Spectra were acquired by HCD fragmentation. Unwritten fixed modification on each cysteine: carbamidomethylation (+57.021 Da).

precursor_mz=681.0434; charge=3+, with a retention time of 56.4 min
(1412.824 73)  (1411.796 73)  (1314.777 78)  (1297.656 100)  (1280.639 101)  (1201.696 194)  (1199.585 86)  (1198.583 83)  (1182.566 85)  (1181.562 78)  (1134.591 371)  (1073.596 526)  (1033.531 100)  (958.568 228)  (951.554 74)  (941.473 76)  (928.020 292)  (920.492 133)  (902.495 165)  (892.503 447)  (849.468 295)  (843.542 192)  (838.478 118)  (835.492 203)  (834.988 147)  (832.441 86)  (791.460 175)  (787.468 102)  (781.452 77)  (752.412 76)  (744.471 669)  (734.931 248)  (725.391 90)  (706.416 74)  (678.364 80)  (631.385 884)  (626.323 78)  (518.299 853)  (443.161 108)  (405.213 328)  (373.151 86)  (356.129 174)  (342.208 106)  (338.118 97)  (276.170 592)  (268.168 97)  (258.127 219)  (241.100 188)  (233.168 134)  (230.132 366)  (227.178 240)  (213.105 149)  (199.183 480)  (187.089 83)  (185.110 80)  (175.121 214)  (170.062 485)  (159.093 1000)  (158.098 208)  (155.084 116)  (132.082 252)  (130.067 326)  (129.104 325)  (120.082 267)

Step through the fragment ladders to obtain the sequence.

The precursor at m/z 681.0434 with charge 3+ has a neutral mass of 2040.108 Da.

Start at 19.018 (water plus a proton) and follow the y series from the C-terminus:
y1 175.121: +156.103 = R
y2 276.170: +101.049 = T
y3 405.213: +129.043 = E
y4 518.299: +113.086 = L/I
y5 631.385: +113.086 = L/I
y6 744.471: +113.086 = L/I
y7 843.542: +99.071 = V
y8 958.568: +115.026 = D
y9 1073.596: +115.028 = D
y10 1201.696: +128.100 = K
y11 1314.777: +113.081 = L/I
From the last y ion to the whole peptide (MH+): 726.34 = a gap that this step does not resolve

Start at 1.007 (a proton) and follow the b series from the N-terminus:
b2 258.127: +257.120 = a gap consistent with A + W, or E + K, or E + Q
b3 373.151: +115.024 = D
b 1198.583: +825.432 = a gap that this step does not resolve
b 1297.656: +99.073 = V

Given the precursor mass, the b ion at 373.151 and the y ion at 1314.777 break bonds that are 354.19 apart: a gap that this step does not resolve

Combined: [257.120 Da]D[354.19 Da]LKDDVLLLETR. These steps give only the mass of each gap. Read L as L or I.

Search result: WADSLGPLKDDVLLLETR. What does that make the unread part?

WA weighs 257.116, for the gap of 257.120.
SLGP weighs 354.190, for the gap of 354.19.
The peptide's calculated mass is 2040.089 Da.

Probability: 99%
Peak identities: imm(W) at 159.093, y_5 at 631.385, y_4 at 518.299, y_6 at 744.471, y_2 at 276.170, y_9 at 1073.596, int. LL-CO at 199.183, y_16++ at 892.503, a_2 at 230.132, y_3 at 405.213, y_17++ at 928.020, y_13++ at 734.931, int. LL at 227.178, y_8 at 958.568, b_2 at 258.127, y_1 at 175.121, y_15++ isotope at 835.492, y_10 at 1201.696, y_7 at 843.542, y_15++ at 834.988, int. GP at 155.084, b_12-NH3 at 1280.639, b_12 at 1297.656, int. LGP at 268.168, b_3 at 373.151, b_11 isotope at 1199.585, b_11-NH3 isotope at 1182.566, b_11 at 1198.583, b_11-NH3 at 1181.562, y_11 at 1314.777, y_12++ at 706.416